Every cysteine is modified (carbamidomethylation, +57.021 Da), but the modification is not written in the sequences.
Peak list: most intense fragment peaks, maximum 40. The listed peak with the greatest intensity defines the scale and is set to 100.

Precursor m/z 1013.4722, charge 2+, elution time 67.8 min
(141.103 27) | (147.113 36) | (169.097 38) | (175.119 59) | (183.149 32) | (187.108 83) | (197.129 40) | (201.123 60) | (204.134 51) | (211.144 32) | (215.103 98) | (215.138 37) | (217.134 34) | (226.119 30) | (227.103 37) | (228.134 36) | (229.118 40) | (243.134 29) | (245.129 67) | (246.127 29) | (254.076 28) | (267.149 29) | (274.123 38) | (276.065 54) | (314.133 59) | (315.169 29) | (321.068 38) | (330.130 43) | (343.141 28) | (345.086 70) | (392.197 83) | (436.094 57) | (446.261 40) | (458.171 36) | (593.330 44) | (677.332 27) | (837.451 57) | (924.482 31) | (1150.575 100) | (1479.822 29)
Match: DVDCCLIPESPFFLEGK
Chance of being right: 99%
Calculated mass: 2024.9224 Da | Precursor mass error: +3.7 ppm
Marked peaks:
  1150.575 y10+
  215.103 b2+
  187.108 a2+
  392.197 int PFF
  314.133 int PES
  837.451 y7+
  436.094 int DCC
  204.134 y2+
  593.330 y5+
  330.130 b3+
  446.261 y4+
  147.113 y1+
  924.482 y8+
  315.169 y3-H2O+

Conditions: Digested with trypsin. Fragmentation type: HCD.